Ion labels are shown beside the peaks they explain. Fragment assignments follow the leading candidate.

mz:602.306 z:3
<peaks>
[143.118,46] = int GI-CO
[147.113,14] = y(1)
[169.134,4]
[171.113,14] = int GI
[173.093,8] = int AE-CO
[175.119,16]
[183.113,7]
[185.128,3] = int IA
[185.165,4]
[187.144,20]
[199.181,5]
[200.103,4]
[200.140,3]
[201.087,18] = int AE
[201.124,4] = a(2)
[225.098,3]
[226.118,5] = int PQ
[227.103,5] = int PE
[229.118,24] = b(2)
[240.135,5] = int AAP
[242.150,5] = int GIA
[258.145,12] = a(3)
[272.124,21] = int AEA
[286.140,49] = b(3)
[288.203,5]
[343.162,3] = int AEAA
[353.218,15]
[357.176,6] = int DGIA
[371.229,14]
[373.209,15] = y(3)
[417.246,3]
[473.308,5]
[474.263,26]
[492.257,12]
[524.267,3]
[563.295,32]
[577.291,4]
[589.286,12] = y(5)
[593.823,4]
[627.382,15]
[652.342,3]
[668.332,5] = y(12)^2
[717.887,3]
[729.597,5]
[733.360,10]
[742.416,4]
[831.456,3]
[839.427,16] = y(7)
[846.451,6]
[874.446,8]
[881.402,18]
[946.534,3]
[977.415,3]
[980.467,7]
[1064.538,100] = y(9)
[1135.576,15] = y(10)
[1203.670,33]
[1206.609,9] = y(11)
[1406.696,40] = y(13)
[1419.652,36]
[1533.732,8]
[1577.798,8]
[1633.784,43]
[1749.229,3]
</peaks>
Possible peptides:
* IDGIAEAAPQHLDTPEK | 99%
Elemental formula: C78H125N21O28; Calculated mass: 1803.9003 Da; Explained intensity: 53%; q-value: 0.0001; Protein's organism: Mus musculus

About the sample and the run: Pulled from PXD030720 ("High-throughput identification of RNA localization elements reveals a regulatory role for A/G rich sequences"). Species of origin: Mus musculus. Sample conditions: material: RNA pull-down eluate from differentiated neuronal cell lysate; extract: desthiobiotinylated RNA affinity purification. Proteins were digested with trypsin. Data acquired on Q Exactive HF. Where isotope peaks gave a fragment's charge, it was converted to its singly charged m/z.